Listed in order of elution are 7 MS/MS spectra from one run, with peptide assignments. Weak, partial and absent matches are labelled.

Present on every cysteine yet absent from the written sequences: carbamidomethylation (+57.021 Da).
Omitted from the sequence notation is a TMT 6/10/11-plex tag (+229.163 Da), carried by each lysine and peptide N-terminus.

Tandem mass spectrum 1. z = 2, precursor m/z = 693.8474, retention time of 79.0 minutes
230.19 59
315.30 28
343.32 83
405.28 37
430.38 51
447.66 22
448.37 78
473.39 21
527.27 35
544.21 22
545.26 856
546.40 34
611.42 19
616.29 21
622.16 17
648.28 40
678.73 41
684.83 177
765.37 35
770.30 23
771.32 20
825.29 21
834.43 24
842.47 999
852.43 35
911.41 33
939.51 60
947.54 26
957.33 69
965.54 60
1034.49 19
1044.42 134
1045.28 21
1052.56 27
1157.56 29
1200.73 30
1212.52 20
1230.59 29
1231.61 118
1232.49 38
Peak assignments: 842.47 y7 | 957.33 y8 | 1044.42 y9 | 343.32 b1 | 430.38 b2 | 545.26 b3 | 765.37 b5 | 852.43 b6 | 965.54 b7 | 1052.56 b8 | 1212.52 b9 | 825.29 y7-NH3 | 939.51 y8-H2O | 527.27 b3-H2O | 834.43 b6-H2O | 947.54 b7-H2O | 1034.49 b8-H2O | 315.30 a1 | 684.83 prec-H2O++ | 546.40 b3 M+1 | 1045.28 y9 M+1
Sequences that fit:
  LSN[Deamidated]GYSISCR (firm, 99%)

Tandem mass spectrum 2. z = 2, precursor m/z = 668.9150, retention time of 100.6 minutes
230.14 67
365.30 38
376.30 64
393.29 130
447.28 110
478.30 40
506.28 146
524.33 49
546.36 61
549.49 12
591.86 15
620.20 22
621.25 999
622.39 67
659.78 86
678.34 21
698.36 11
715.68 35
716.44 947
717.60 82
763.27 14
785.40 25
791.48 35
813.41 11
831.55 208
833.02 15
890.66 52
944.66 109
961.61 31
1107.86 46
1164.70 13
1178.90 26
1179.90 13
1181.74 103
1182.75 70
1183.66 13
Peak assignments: 376.30 y1 | 447.28 y2 | 546.36 y3 | 716.44 y5 | 831.55 y6 | 944.66 y7 | 393.29 b1 | 506.28 b2 | 621.25 b3 | 678.34 b4 | 791.48 b5 | 890.66 b6 | 961.61 b7 | 365.30 a1 | 478.30 a2 | 659.78 prec-H2O++ | 622.39 b3 M+1 | 717.60 y5 M+1
Sequences that fit:
  YLN[Deamidated]GLVAK (firm, 99%)

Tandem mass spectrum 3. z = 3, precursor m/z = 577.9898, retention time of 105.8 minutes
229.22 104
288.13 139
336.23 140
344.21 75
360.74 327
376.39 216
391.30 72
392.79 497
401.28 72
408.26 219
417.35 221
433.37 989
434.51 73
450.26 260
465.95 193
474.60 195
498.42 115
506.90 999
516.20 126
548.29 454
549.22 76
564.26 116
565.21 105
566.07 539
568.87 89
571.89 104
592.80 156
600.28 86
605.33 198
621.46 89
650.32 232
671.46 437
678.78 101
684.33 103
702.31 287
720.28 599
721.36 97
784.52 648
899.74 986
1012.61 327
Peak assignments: 376.39 y1 | 433.37 y2 | 548.29 y3 | 605.33 y4 | 720.28 y5 | 360.74 y5++ | 417.35 y6++ | 474.60 y7++ | 600.28 b3 | 671.46 b4 | 784.52 b5 | 392.79 b5++ | 899.74 b6 | 450.26 b6++ | 1012.61 b7 | 506.90 b7++ | 564.26 b8++ | 592.80 b9++ | 650.32 b10++ | 678.78 b11++ | 702.31 y5-H2O | 408.26 y6-H2O++ | 465.95 y7-H2O++ | 434.51 y2 M+1 | 549.22 y3 M+1 | 721.36 y5 M+1
Sequences that fit:
  LQEAIDLN[Deamidated]GDGK (good, 90%)

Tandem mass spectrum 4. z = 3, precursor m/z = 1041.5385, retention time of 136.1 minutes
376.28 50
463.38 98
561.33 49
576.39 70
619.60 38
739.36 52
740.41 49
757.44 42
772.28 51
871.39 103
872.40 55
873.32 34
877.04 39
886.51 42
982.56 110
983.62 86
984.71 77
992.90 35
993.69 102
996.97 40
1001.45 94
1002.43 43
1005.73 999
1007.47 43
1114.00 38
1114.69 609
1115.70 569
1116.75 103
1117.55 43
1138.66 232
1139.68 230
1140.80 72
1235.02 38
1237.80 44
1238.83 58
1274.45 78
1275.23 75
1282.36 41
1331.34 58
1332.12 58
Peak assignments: 376.28 y1 | 463.38 y2 | 576.39 y3 | 982.56 y6 | 1138.66 y8 | 1237.80 y9 | 619.60 y9++ | 561.33 b3 | 757.44 b5 | 886.51 b6 | 1001.45 b7 | 1114.69 b8 | 772.28 b12++ | 983.62 y6 M+1 | 1002.43 b7 M+1
Sequences that fit:
  TTEPVEDIPCGN[Deamidated]TAGLVGVDQYISK (fair, 80%)
  TTEPVEDIPCGNTAGLVGVDQ[Deamidated]YISK (speculative, 10%)
Localization is not certain.

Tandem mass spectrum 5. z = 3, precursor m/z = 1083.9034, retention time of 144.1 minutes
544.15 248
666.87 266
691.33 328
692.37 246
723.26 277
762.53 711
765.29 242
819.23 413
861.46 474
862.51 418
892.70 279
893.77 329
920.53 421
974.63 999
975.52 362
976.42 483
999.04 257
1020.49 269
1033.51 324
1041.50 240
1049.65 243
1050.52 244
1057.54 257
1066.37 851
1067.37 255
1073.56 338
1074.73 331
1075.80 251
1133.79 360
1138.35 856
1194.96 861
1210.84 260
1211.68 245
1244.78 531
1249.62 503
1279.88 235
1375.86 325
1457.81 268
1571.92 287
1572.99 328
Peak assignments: 544.15 y5 | 691.33 y6 | 762.53 y7 | 861.46 y8 | 974.63 y9 | 1073.56 y10 | 1210.84 y11 | 1457.81 y13 | 1571.92 y14 | 893.77 y16++ | 819.23 b5 | 920.53 b6 | 1049.65 b7 | 1249.62 b9 | 976.42 b15++ | 1020.49 b16++ | 1138.35 b18++ | 1194.96 b19++ | 1279.88 b21++ | 975.52 y9 M+1 | 1211.68 y11 M+1 | 1572.99 y14 M+1
Sequences that fit:
  QQGLYTEAETLTLNCSHVIVAFGAQLR at M+1 (good, 90%)
  QQGLYTEAETLTLN[Deamidated]CSHVIVAFGAQLR (speculative, 10%)
Deamidation and a 13C precursor both add about 1 Da.

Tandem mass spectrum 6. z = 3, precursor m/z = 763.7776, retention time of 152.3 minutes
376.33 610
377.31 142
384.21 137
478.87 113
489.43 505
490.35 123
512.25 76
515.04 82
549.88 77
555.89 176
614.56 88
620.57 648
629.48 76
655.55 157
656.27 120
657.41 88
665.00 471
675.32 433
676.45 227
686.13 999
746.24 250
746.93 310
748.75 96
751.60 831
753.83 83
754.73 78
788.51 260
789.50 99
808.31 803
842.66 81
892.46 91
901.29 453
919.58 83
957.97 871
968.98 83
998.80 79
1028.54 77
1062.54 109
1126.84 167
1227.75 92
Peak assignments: 376.33 y1 | 489.43 y2 | 675.32 y4 | 788.51 y5 | 919.58 y6 | 478.87 b8++ | 629.48 b11++ | 686.13 b12++ | 751.60 b13++ | 808.31 b14++ | 901.29 b16++ | 957.97 b17++ | 555.89 b10-H2O++ | 620.57 b11-H2O++ | 377.31 y1 M+1 | 490.35 y2 M+1 | 676.45 y4 M+1 | 789.50 y5 M+1
Sequences that fit:
  SPVSATLAATEIMLN[Deamidated]AIK (good, 85%)

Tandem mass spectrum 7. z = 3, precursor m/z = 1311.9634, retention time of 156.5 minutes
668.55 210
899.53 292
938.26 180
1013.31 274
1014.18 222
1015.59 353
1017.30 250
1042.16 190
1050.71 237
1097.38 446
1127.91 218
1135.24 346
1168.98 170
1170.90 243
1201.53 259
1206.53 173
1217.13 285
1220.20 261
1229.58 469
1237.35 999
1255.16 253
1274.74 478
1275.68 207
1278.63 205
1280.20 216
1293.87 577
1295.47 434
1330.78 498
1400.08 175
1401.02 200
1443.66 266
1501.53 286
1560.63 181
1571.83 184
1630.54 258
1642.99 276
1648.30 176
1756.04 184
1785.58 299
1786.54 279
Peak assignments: 1330.78 y13 | 899.53 b6 | 1274.74 b10 | 1571.83 b13 | 1756.04 b15 | 1201.53 b21++ | 1237.35 b22++ | 1015.59 y10-H2O | 1042.16 b18-H2O++ | 1135.24 b20-H2O++ | 1293.87 b23-H2O++ | 1785.58 b33-H2O++ | 1642.99 b14 or b30-H2O++ | 1275.68 b10 M+1
Sequences that fit:
  YNSGTFGGNFPSLALESESVDAMPAEVSSQLTAN[Deamidated]GR (tentative, 55%)

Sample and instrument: Source organism: Paratrimastix pyriformis. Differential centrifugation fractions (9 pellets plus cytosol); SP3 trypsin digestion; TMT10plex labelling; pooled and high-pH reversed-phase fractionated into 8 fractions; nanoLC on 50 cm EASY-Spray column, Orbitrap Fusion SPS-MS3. Conditions of this sample: material: cells; tmt channels: differential centrifugation subcellular fractions (LOPIT). The peptides come from proteins digested with trypsin. Mass spectrometer: Orbitrap Fusion. Fragmentation method: CID. Low-resolution MS/MS; allow 0.5 m/z on fragment masses.